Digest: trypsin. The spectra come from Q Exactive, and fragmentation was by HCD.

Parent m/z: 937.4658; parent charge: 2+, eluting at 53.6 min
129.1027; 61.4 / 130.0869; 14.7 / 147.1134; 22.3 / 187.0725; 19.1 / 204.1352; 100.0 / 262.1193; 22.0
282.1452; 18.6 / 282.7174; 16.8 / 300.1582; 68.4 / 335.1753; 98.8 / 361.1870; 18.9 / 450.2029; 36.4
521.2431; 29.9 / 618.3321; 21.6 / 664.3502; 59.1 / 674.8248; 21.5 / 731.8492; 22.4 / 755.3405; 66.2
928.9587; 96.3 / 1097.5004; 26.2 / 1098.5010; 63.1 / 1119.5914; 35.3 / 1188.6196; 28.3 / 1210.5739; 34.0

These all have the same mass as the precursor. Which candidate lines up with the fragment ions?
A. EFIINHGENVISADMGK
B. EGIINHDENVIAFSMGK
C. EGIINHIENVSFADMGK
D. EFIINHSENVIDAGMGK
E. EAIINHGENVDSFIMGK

The peptide is EGIINHIENVSFADMGK (C). b and y ions matched: 5 for A, 7 for B, 12 for C, 3 for D and 3 for E.

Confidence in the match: near certain, 99%
Fragment annotation:
mz,ion
204.1352,y2
335.1753,y3
928.9587,p-17^2
300.1582,b3
755.3405,y7
129.1027,y1-18
664.3502,b6
450.2029,y4
1119.5914,b10
1210.5739,y11
521.2431,y5
1188.6196,b11-18
1097.5004,y10
147.1134,y1
187.0725,b2
282.1452,b3-18
130.0869,y1-17